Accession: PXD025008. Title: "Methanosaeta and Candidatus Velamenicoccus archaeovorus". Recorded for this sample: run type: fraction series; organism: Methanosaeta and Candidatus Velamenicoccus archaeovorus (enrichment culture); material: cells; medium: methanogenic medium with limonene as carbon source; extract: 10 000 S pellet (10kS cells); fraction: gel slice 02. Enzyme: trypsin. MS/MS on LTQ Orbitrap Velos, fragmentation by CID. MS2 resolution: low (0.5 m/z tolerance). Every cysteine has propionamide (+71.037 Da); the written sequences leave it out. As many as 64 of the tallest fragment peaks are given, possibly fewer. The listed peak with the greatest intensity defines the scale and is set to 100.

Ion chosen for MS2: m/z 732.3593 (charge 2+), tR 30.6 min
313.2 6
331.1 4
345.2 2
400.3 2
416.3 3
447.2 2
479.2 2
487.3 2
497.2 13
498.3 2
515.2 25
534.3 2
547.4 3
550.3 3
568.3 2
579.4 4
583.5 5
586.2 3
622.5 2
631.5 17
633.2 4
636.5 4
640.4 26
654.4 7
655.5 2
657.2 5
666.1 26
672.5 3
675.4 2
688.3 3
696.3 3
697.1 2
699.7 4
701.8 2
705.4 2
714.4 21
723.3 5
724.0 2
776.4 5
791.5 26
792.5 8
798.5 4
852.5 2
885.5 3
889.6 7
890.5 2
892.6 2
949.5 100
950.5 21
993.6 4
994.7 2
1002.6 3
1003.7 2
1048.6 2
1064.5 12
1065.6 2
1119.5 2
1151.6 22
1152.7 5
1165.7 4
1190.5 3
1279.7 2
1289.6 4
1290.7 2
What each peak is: 345.2 y3 +AVR, 416.3 y4 +A, 579.4 y5 +Y, 852.5 y8 +DAS, 949.5 y9 +P, 1064.5 y10 +D, 1151.6 y11 +S, 640.4 y12^2 +Q, 313.2 b3 +ALQ, 400.3 b4 +S, 515.2 b5 +D, 798.5 b8 +PDA, 885.5 b9 +S, 1048.6 b10 +Y, 1119.5 b11 +A, 1190.5 b12 +A, 1289.6 b13 +V, 631.5 y12-H2O^2, 497.2 b5-H2O, 950.5 y9+i, 1065.6 y10+i, 1152.7 y11+i, 1290.7 b13+i
Peptide matches:
1. ALQSDPDASYAAVR	high
Modified residues: none
Molecular formula: C62H98N18O23
Monoisotopic mass: 1462.7052 Da
Matched intensity: 59%
Bonds covered: 11 of 13
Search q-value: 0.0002
Neutral mass: 1462.704 Da